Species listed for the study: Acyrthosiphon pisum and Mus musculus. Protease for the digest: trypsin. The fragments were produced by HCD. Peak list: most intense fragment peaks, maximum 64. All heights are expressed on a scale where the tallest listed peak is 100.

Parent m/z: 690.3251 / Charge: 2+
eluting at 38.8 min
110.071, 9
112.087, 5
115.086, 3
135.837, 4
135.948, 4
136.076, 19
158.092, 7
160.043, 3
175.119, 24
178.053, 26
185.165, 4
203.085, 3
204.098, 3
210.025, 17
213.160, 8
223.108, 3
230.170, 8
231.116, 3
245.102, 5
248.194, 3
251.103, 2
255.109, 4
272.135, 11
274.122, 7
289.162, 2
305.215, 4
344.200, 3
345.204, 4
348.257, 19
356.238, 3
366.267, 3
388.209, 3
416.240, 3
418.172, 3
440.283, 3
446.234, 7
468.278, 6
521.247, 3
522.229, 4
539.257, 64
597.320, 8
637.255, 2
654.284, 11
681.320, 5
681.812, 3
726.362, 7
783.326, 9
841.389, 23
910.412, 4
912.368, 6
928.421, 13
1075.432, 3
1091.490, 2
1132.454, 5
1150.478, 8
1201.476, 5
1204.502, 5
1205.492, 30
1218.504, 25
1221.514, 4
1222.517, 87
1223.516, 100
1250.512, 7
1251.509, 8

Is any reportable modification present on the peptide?
Yes. Modification entry: a TMTpro tag on the N-terminus.

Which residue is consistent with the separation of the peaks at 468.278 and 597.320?
With a residue mass of 129.043, glutamate (E) matches the gap of 129.042.

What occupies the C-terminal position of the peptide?
Arginine, written R.

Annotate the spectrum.
539.257: y4+, 175.119: y1+, 841.389: b4+, 136.076: imm(Y), 928.421: b5+, 272.135: y2-NH3+, 654.284: y5+, 783.326: y6+, 597.320: b2+, 158.092: y1-NH3+, 726.362: b3+, 468.278: b1+, 912.368: y7+, 681.320: precursor-H2O++, 112.087: imm(R-NH3), 305.215: intact tag, 910.412: b5-H2O+, 522.229: y4-NH3+, 681.812: precursor-NH3++, 521.247: y4-H2O+, 440.283: a1+, 637.255: y5-NH3+, 289.162: y2+, 1091.490: b6+

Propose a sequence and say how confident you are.
[TMTpro]-YEEDSYNR
Est. probability: 0.99